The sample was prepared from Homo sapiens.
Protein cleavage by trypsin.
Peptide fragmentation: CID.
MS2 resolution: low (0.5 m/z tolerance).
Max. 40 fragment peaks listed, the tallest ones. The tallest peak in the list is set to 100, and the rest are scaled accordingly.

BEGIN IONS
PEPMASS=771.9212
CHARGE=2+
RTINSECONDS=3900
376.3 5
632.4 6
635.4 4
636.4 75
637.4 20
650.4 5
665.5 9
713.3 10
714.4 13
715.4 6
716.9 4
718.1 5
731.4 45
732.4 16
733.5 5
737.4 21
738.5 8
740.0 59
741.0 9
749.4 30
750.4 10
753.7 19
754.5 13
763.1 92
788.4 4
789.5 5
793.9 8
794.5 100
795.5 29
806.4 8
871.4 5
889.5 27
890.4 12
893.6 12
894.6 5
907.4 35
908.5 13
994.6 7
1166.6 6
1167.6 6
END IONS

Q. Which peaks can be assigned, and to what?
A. 794.5: y5, 763.1: parent-H2O++, 636.4: y3, 731.4: b7-H2O, 907.4: b9, 749.4: b7, 795.5: y5 iso1, 889.5: b9-H2O, 737.4: y4, 637.4: y3 iso1, 732.4: b7-H2O iso1, 908.5: b9 iso1, 893.6: y6, 750.4: b7 iso1, 665.5: y10++, 806.4: b8, 738.5: y4 iso1, 994.6: y7, 632.4: b6-H2O, 1167.6: b11, 1166.6: y9, 650.4: b6, 789.5: b8-NH3, 376.3: y1, 894.6: y6 iso1, 788.4: b8-H2O

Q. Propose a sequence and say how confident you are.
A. NVYATTVGTPYK[TMT6plex]
Reliability: 0.99
Alternative assignments: none

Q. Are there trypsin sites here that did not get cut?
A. No, none.

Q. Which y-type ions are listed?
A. y1, y3, y4, y5, y6, y7, y9 and y10.